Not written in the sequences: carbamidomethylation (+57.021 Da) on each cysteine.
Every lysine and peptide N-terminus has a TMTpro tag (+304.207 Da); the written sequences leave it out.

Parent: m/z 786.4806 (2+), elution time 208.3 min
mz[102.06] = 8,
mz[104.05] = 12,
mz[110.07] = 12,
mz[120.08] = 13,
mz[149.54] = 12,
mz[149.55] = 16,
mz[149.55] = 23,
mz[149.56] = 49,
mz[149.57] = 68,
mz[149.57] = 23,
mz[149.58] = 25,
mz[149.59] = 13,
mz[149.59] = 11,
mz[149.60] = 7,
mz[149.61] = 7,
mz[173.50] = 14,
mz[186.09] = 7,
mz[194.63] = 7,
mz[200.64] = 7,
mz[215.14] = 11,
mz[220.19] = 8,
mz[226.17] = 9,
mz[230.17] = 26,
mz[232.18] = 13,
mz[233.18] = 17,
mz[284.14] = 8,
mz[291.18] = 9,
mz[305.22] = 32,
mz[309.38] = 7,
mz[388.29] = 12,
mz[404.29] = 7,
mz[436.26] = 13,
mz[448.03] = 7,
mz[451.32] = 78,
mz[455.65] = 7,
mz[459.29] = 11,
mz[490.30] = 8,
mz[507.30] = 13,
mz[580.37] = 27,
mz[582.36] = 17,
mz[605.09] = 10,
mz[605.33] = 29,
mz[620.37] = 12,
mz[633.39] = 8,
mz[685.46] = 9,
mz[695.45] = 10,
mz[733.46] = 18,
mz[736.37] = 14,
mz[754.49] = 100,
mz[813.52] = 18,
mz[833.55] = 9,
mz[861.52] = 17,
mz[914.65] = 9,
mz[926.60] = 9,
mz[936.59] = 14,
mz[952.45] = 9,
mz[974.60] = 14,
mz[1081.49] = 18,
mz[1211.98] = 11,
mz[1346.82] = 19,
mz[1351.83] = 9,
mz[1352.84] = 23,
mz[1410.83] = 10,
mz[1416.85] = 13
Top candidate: MAILQIM(+15.99)K 99%
Mods: oxidation on M7 | Elemental formula: C58[13C]14H128N12[15N]4O17S2 | Theoretical neutral mass: 1570.9436 Da | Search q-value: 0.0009 | Neutral mass: 1570.947 Da
Identified fragments: 754.49 (prec-CH4SO++) | 451.32 (y1) | 305.22 (intact tag) | 733.46 (b4) | 861.52 (b5) | 974.60 (b6) | 507.30 (b2) | 436.26 (b1) | 104.05 (immonium M) | 620.37 (b3)

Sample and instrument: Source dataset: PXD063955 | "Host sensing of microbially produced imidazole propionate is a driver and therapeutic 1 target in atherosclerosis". Organism: Mus musculus. The digesting enzyme was trypsin. The measurements used Orbitrap Fusion as the mass spectrometer and HCD for fragmentation.